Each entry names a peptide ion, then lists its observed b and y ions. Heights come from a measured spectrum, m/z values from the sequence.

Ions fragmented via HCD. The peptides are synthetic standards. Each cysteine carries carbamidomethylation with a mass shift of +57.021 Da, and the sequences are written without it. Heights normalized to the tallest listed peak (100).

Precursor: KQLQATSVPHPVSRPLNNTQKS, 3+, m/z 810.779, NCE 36
1340.7281:100 (y12);
234.1448:72 (y2);
787.9235:71 (y14²⁺);
670.8677:66 (y12²⁺);
856.4887:59 (b8);
257.1608:55 (b2);
739.3972:45 (y13²⁺);
370.2449:33 (b3);
1144.6069:31 (y10);
1090.6003:30 (b10);
1087.5874:29 (y20²⁺);
967.0161:28 (y18²⁺);
670.3882:26 (b6);
545.8038:24 (b10²⁺);
931.4976:24 (y17²⁺);
757.4203:23 (b7);
1035.0662:15 (b19²⁺);
901.4738:15 (y8);
463.2511:13 (y4);
577.2940:13 (y5);
837.4577:12 (y15²⁺);
953.5414:12 (b9);
765.4310:11 (b14²⁺);
569.3406:11 (b5)

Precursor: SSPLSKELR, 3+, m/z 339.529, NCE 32
632.3726:100 (y5);
175.1190:78 (y1);
745.4567:49 (y6);
288.2030:44 (y2);
417.2456:21 (y3);
545.3406:20 (y4);
175.0713:17 (b2);
373.2320:12 (y6²⁺);
316.6899:11 (y5²⁺);
421.7584:9 (y7²⁺);
273.1739:3 (y4²⁺)

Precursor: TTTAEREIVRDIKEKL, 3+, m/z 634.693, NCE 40
757.4203:100 (b13²⁺);
636.8307:80 (b11²⁺);
260.1969:50 (y2);
132.1019:44 (y1);
821.9416:38 (b14²⁺);
203.1026:38 (b2);
579.3173:21 (b10²⁺);
850.4887:13 (y14²⁺);
799.9648:13 (y13²⁺);
885.9891:12 (b15²⁺);
902.4578:10 (b8);
660.3311:10 (b6);
517.3344:7 (y4);
389.2395:5 (y3)

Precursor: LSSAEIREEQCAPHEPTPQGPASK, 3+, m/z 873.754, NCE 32
882.4680:100 (y9);
869.3967:61 (b15²⁺);
684.3675:52 (y7);
1374.6318:49 (b12);
234.1448:33 (y2);
459.2562:33 (y5);
804.8754:33 (b14²⁺);
623.3148:24 (y12²⁺);
1109.5133:24 (b20²⁺);
968.4469:21 (b17²⁺);
402.2347:20 (y4);
1011.5106:20 (y10);
1245.6222:20 (y12);
1081.0026:16 (b19²⁺);
147.1128:12 (y1);
574.7884:12 (y11²⁺);
1015.5055:11 (b9);
1143.5641:10 (b10);
1148.5695:10 (y11);
1193.5582:9 (b22²⁺);
201.1234:9 (b2);
1303.5947:8 (b11);
652.3010:6 (b11²⁺);
1253.5850:6 (y23²⁺);
785.4152:5 (y8);
917.9230:5 (b16²⁺);
736.3459:5 (b13²⁺);
1737.7861:5 (b15);
1009.9711:5 (y18²⁺);
305.1819:4 (y3);
802.8779:4 (y15²⁺);
572.2856:4 (b10²⁺);
488.2351:4 (b5);
687.8195:3 (b12²⁺)

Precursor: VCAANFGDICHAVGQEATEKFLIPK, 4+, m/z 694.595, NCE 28
244.1656:100 (y2);
839.4249:71 (y23³⁺);
260.1064:68 (b2);
1057.0410:36 (y19²⁺);
815.7459:30 (y22³⁺);
792.0668:29 (y21³⁺);
331.1435:25 (b3);
147.1128:24 (y1);
892.7685:21 (y24³⁺);
1130.5752:20 (y20²⁺);
1187.5967:18 (y21²⁺);
754.0526:17 (y20³⁺);
680.8772:16 (y12²⁺);
1028.5303:14 (y18²⁺);
705.0297:11 (y19³⁺);
523.8159:10 (y9²⁺);
914.4747:10 (y16²⁺);
402.1806:8 (b4);
516.2235:8 (b5);
686.0226:8 (y18³⁺);
556.6420:8 (y15³⁺);
1046.6245:7 (y9);
588.3372:6 (y10²⁺)

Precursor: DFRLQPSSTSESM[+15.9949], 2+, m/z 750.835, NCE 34
253.0853:100 (y2);
660.3464:83 (b5);
166.0532:71 (y1);
1248.5854:25 (b11);
841.3244:16 (y8);
419.2037:15 (b3);
844.4312:13 (b7);
532.2878:11 (b4);
1032.5109:10 (b9);
931.4632:10 (b8);
1119.5430:10 (b10);
469.1599:7 (y4);
1335.6176:6 (b12);
570.2076:4 (y5);
382.1279:3 (y3);
263.1026:3 (b2);
757.3992:2 (b6);
422.7192:2 (b7²⁺);
657.2396:2 (y6)

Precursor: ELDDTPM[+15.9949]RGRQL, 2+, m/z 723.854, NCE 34
487.7636:100 (y8²⁺);
545.2771:39 (y9²⁺);
473.2831:18 (y4);
243.1339:13 (b2);
594.2773:13 (b10²⁺);
659.3326:12 (y11²⁺);
658.3066:12 (b11²⁺);
1187.5474:7 (b10);
574.2355:6 (b5);
437.2398:6 (y7²⁺);
602.7906:5 (y10²⁺);
473.1878:4 (b4);
629.3842:4 (y5);
260.1605:3 (y2)

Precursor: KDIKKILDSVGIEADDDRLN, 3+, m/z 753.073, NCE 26
655.9058:100 (b12²⁺);
947.4065:96 (y8);
818.3639:91 (y7);
570.8530:80 (b10²⁺);
720.4271:69 (b13²⁺);
599.3637:64 (b11²⁺);
1117.5120:57 (y10);
747.3268:31 (y6);
755.9456:27 (b14²⁺);
632.2998:22 (y5);
517.2729:21 (y4);
521.3188:15 (b9²⁺);
1060.4906:15 (y9);
477.8028:14 (b8²⁺);
244.1292:12 (b2);
954.5983:10 (b8);
726.4872:10 (b6);
357.2133:10 (b3);
133.0608:9 (y1);
485.3082:9 (b4);
1140.6987:9 (b10);
402.2459:8 (y3);
1197.7201:8 (b11);
1065.0579:7 (y19²⁺);
420.2893:7 (b7²⁺);
1007.5444:7 (y18²⁺);
839.5713:6 (b7);
813.4590:6 (b15²⁺);
474.2069:5 (y8²⁺);
530.7489:5 (y9²⁺);
613.4032:5 (b5);
1041.6302:4 (b9);
886.9549:4 (y16²⁺);
870.9725:4 (b16²⁺);
608.7938:4 (y11²⁺);
1310.8042:4 (b12);
1006.5366:3 (b18²⁺);
1303.6124:3 (y12);
1063.0786:3 (b19²⁺);
1216.5804:3 (y11);
559.2596:2 (y10²⁺);
246.1448:2 (y2);
951.0024:2 (y17²⁺);
766.3654:2 (y14²⁺);
363.7473:2 (b6²⁺);
652.3099:1 (y12²⁺);
928.4860:1 (b17²⁺)

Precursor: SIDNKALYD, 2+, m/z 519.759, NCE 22
838.3941:100 (y7);
742.4094:44 (b7);
201.1234:43 (b2);
297.1081:39 (y2);
134.0448:13 (y1);
905.4727:11 (b8);
453.2400:10 (b8²⁺);
723.3672:9 (y6);
629.3253:5 (b6);
316.1503:4 (b3);
476.2427:3 (y8²⁺);
609.3243:3 (y5);
410.1922:2 (y3);
371.7083:2 (b7²⁺);
558.2882:2 (b5);
419.7007:1 (y7²⁺);
430.1932:1 (b4);
481.2293:1 (y4)

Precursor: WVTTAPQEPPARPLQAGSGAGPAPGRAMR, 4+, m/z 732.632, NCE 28
790.4133:100 (y24³⁺);
881.4575:54 (y27³⁺);
672.3621:35 (y21³⁺);
814.0924:16 (y25³⁺);
286.1550:14 (b2);
847.7750:14 (y26³⁺);
715.3762:9 (y22³⁺);
175.1190:6 (y1);
914.4803:6 (y28³⁺);
758.4090:6 (y7);
1008.0394:6 (y21²⁺);
758.0624:5 (y23³⁺);
1008.5185:5 (b20²⁺);
387.2027:4 (b3);
559.2875:3 (b5);
797.4175:3 (y17²⁺);
784.3988:3 (b7);
716.3726:3 (b13²⁺);
628.3198:3 (y14²⁺);
1072.5607:2 (y22²⁺);
913.4414:2 (b8);
855.4618:2 (y8);
918.4695:2 (b28³⁺);
640.0111:1 (y20³⁺);
1185.1163:1 (y24²⁺);
488.2504:1 (b4);
959.5131:1 (y20²⁺);
520.7745:1 (y11²⁺)

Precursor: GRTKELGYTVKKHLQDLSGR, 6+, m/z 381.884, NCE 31
319.1725:100 (y3);
232.1404:90 (y2);
175.1190:36 (y1);
158.0924:21 (b3²⁺);
443.2725:21 (b4);
286.6612:17 (b5²⁺);
572.3151:15 (b5);
572.3248:15 (y15³⁺);
343.2032:11 (b6²⁺);
214.1299:9 (b2);
453.2456:7 (b8²⁺);
371.7140:7 (b7²⁺);
160.0899:6 (y3²⁺);
315.1775:6 (b3);
500.2878:6 (b13³⁺);
503.7694:5 (b9²⁺);
537.9825:4 (b14³⁺);
461.2685:4 (y12³⁺);
742.4206:4 (b7);
432.2565:4 (y4);
553.3036:3 (b10²⁺);
617.3511:3 (b11²⁺);
619.0110:3 (b16³⁺);
685.3992:3 (b6);
905.4839:3 (b8);
222.1399:2 (b4²⁺)